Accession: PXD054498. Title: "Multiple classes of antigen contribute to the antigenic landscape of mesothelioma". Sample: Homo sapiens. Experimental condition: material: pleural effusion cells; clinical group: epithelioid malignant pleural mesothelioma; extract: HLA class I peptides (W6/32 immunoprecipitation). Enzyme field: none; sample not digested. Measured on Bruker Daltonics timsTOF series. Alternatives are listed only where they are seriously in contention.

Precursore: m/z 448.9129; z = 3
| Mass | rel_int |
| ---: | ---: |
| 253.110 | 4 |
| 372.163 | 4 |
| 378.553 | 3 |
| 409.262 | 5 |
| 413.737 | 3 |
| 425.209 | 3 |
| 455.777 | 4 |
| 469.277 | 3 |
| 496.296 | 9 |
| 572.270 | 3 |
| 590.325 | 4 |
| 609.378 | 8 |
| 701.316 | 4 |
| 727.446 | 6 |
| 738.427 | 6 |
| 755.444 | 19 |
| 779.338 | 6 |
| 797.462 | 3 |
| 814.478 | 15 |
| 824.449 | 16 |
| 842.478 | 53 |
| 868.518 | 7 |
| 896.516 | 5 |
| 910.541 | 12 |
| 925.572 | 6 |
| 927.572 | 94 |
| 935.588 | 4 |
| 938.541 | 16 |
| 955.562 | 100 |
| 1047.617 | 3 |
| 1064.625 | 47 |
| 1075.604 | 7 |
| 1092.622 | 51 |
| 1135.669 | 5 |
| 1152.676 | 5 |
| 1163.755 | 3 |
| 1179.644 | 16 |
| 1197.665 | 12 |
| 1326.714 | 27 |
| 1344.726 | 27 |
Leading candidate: RLRSLESLHSF
Estimated confidence: 0.99
Competing matches: none found
PTMs: none
Elemental formula: C59H97N19O17
Theoretical neutral mass: 1343.7310 Da
Mass error: -10.5 ppm
Share of listed intensity explained: 83%
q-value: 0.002
Protein match: Plectin (PLEC, Q15149)
Organism: Homo sapiens
Neutral mass: 1343.717 Da
Assigned peaks: b8 = 955.56; a8 = 927.57; b7 = 842.48; b9 = 1092.62; a9 = 1064.63; parent = 1344.73; b6 = 755.44; b7-H2O = 824.45; b8-NH3 = 938.54; b10 = 1179.64; a7 = 814.48; b4-NH3 = 496.30; b5-NH3 = 609.38; b9-NH3 = 1075.60; b6-NH3 = 738.43; a6 = 727.45; b3-NH3 = 409.26; y6-H2O = 701.32; y2 = 253.11; b10++ = 590.33; y3-H2O = 372.16; internal SLHS = 425.21; b8-H2O++ = 469.28; y5-H2O = 572.27